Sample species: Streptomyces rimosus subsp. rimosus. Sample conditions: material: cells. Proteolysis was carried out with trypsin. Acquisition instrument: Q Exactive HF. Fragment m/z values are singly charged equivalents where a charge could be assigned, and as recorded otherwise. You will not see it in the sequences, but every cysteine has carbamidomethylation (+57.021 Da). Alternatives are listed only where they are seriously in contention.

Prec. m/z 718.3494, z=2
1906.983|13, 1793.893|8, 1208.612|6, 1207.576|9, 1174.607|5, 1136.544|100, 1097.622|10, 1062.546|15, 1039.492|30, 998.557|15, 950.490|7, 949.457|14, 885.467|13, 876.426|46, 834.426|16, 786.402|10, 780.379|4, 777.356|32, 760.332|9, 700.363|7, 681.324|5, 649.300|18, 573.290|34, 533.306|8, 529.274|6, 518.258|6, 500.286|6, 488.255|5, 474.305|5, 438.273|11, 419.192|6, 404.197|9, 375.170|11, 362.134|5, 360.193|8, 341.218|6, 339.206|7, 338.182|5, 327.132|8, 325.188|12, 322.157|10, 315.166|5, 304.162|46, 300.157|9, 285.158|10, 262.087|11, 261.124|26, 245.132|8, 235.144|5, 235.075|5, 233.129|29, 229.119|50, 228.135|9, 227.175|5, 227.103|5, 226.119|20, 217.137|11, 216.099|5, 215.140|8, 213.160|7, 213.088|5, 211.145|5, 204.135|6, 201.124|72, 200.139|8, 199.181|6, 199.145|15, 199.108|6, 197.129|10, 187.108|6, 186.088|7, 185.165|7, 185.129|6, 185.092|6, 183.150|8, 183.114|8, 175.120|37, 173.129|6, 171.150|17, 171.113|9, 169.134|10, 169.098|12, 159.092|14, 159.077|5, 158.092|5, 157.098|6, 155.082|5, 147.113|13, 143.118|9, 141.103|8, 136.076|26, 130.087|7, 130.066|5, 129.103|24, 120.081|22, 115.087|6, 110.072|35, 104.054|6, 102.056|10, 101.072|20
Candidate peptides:
- DIAPYVQMVDER 99%
Modified residues: none; Formula: C62H98N16O21S; Mass error: +2.0 ppm; Cleavages seen: 10 of 11; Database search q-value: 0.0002; From protein: tetrahydrofolate synthase (fgs, A0ABY3Z699)
Fragment matches:
* 101.072 = imm Q
* 102.056 = imm E
* 104.054 = imm M
* 136.076 = imm Y
* 158.092 = y1-NH3
* 175.120 = y1
* 201.124 = a2
* 229.119 = b2
* 300.157 = b3
* 304.162 = y2
* 360.193 = int PYV
* 419.192 = y3
* 488.255 = int PYVQ
* 518.258 = y4
* 649.300 = y5
* 760.332 = y6-NH3
* 777.356 = y6
* 876.426 = y7
* 1039.492 = y8
* 1136.544 = y9
* 1207.576 = y10